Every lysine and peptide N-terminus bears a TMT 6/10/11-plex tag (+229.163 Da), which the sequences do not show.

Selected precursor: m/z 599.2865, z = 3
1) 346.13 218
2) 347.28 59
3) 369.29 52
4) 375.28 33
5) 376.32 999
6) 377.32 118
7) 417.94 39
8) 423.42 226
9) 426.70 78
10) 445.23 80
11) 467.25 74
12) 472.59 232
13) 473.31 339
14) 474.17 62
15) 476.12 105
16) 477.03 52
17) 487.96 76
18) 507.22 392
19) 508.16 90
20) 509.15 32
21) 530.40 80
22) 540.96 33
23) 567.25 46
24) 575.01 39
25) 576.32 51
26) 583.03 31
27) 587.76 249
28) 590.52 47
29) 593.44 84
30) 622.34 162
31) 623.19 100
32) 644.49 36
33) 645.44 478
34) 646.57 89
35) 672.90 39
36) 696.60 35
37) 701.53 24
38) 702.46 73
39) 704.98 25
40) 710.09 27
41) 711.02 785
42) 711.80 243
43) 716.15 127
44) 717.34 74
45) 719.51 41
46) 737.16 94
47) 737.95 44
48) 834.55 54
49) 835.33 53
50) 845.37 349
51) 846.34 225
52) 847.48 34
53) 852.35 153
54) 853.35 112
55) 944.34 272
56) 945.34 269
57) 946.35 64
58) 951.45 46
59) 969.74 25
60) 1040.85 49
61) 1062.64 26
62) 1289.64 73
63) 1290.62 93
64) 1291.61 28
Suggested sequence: EEPMEVDDDMK, probability 99%
Mods: only the fixed ones
Elemental formula: C69[13C]8H124N14[15N]2O28S2
Precursor error: -2.5 ppm
Share of listed intensity explained: 68%
Bond coverage: 7 of 10
Ion assignments: 369.29 y4^2+ | 376.32 y1 | 377.32 y1 M+1 | 423.42 b5^2+ | 426.70 y5^2+ | 472.59 b6^2+ | 476.12 y6^2+ | 507.22 y2 | 508.16 y2 M+1 | 530.40 b7^2+ | 540.96 y7^2+ | 567.25 b3-H2O | 587.76 b8^2+ | 593.44 precursor-H2O^3+ | 622.34 y3 | 645.44 b9^2+ | 711.02 b10^2+ | 716.15 b4 | 717.34 b4 M+1 | 737.16 y4 | 845.37 b5 | 846.34 b5 M+1 | 852.35 y5 | 944.34 b6 | 951.45 y6 | 1289.64 b9 | 1290.62 y9-H2O | 1291.61 y9-H2O M+1

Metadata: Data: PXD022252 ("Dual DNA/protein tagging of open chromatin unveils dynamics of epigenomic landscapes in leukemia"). The sample comes from Homo sapiens. Recorded for this sample: material: nuclear lysate; extract: streptavidin enrichment of biotin-tagged chromatin proteins. Proteins were cut into peptides with trypsin. Fragmentation was carried out by CID, with LTQ Orbitrap as the instrument. The fragment scans are low resolution (about ±0.5 m/z).